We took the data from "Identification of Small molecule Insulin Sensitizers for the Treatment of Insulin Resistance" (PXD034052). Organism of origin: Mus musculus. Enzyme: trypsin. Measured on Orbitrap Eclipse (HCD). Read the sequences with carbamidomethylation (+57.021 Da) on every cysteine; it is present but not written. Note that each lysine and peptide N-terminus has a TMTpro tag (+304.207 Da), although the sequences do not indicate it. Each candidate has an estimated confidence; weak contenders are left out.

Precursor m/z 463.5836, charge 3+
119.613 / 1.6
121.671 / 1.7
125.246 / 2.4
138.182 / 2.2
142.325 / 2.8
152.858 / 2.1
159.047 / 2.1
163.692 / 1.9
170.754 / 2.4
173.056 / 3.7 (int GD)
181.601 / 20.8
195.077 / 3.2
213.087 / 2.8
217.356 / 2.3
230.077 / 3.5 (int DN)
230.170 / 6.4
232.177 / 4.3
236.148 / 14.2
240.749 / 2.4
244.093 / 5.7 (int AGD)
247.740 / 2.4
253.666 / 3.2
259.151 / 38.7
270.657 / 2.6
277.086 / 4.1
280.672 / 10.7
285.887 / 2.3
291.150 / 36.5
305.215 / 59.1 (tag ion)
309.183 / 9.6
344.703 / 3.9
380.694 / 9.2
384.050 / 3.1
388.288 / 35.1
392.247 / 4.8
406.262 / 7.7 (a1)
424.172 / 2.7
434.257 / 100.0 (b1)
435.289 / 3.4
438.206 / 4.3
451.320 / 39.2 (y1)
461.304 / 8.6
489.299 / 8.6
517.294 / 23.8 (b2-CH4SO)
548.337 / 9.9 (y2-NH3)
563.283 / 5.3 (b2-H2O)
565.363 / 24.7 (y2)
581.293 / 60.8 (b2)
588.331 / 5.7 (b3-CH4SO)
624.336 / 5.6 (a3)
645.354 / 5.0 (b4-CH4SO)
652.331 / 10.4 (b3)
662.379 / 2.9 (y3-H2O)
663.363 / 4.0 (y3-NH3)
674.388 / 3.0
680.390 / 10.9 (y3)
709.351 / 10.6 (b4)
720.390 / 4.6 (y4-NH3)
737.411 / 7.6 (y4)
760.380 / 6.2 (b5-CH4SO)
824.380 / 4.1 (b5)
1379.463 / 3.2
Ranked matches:
1. EM[+15.9949]AGDNK (confidence 99%)
Chemical formula: C45[13C]14H99N11[15N]4O20S
Precursor error: +1.9 ppm
Intensity explained: 60%
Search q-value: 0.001
Protein match: Stress-70 protein, mitochondrial (Hspa9, P38647)
Species: Mus musculus
Residues the ladder does not order: none